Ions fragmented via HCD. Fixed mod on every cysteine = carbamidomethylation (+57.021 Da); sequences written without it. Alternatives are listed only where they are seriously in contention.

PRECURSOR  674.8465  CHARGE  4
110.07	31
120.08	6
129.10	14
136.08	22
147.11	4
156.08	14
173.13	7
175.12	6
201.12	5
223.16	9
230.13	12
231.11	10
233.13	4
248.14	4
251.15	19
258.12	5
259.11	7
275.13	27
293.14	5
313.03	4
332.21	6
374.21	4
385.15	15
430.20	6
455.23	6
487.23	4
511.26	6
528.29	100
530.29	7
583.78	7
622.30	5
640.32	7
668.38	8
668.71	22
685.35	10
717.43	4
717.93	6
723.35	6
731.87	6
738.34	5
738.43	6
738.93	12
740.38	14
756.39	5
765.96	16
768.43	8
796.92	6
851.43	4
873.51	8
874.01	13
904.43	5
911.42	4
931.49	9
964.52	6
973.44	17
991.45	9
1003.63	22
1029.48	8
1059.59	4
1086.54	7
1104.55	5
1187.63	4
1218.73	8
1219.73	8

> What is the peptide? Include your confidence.
M[Oxidation]LLHTEYSLLSLLHTQDGVVHHH (99%)

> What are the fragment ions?
immonium H	110.07
immonium Y	136.08
y1+	156.08
a2+	233.13
y2-H2O+	275.13
y2+	293.14
b3+	374.21
y3+	430.20
b8-H2O++	487.23
y4-H2O+	511.26
y10++	583.78
y11++	640.32
y6+	685.35
b6-H2O+	723.35
y13-NH3++	731.87
y13++	740.38
b20+++	756.39
y14++	796.92
b7+	904.43
y8-NH3+	911.42
b8-H2O+	973.44
b8+	991.45
y9+	1029.48
b9-H2O+	1086.54
b9+	1104.55

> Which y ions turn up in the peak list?
y1, y2, y3, y6, y9, y10, y11, y13 and y14.

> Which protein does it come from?
Serine/threonine-protein kinase 40 (STK40, Q8N2I9), residues 88 to 110.

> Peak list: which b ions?
b3, b7, b8, b9 and b20.